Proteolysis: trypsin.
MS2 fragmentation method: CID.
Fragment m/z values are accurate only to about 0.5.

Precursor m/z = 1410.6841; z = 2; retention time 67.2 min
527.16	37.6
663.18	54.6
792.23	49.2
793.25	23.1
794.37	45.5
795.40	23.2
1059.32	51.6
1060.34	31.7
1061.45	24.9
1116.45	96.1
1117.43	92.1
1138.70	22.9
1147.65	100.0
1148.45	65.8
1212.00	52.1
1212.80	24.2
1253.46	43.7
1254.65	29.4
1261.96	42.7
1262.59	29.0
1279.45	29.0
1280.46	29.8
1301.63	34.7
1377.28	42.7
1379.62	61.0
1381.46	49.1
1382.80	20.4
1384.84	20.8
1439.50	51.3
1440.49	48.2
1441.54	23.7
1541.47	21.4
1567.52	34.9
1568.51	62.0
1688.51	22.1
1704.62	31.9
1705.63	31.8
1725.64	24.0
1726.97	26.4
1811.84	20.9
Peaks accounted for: 663.18 -> y6, 792.23 -> y7 +E, 1059.32 -> y10 +PGI, 1116.45 -> y11 +G, 1279.45 -> y12 +Y, 1439.50 -> y13 +C[+57.0215], 1567.52 -> y14 +Q, 1147.65 -> y22 2+, 1212.00 -> y23 2+ +E, 1261.96 -> y24 2+ +V, 527.16 -> b4, 794.37 -> b7 +PAV, 1253.46 -> b12, 1381.46 -> b13 +Q, 1541.47 -> b14 +C[+57.0215], 1704.62 -> b15 +Y, 793.25 -> y7 13C, 795.40 -> b7 13C, 1060.34 -> y10 13C, 1254.65 -> b12 13C, 1440.49 -> y13 13C, 1705.63 -> b15 13C
Leading candidate: [+57.0215]-LQVEPAVDTSGVQC[+57.0215]YGPGIEGQGVFR
Match confidence: 40%
Also possible: -